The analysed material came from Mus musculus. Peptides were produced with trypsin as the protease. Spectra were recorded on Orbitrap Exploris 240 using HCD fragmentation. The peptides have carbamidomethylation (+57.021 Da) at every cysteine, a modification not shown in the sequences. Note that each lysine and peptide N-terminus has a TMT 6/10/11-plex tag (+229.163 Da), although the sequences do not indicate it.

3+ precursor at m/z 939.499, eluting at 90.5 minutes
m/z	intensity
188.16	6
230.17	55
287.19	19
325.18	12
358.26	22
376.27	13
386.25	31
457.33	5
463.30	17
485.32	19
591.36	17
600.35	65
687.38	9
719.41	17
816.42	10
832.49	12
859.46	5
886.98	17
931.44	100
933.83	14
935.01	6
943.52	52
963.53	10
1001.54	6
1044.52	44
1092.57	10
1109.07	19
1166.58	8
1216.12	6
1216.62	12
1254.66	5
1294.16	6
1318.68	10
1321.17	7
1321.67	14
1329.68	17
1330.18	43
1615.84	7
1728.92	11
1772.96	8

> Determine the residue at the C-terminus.
Lysine, symbol K.

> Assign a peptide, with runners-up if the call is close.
{"GVVDSEDLPLNISREMLQQSK": "99%"}

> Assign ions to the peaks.
230.17 cleaved tag
287.19 b1
325.18 int(PLN)
358.26 a2
376.27 y1
386.25 b2
457.33 a3
463.30 y2
485.32 b3
591.36 y3
600.35 b4
687.38 b5
719.41 y4
816.42 b6
832.49 y5
886.98 y13 2+
931.44 b7
933.83 p-NH3 3+
935.01 y14-NH3 2+
943.52 y14 2+
963.53 y6
1044.52 b8
1092.57 y7
1109.07 y17 2+
1166.58 y18 2+
1216.12 y19 2+
1216.62 y19 2+ isotope
1254.66 b10
1318.68 y9-NH3
1772.96 y13

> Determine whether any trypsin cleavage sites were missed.
Yes, 1: after R14.

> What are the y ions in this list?
y1, y2, y3, y4, y5, y6, y7, y13, y14, y17, y18 and y19.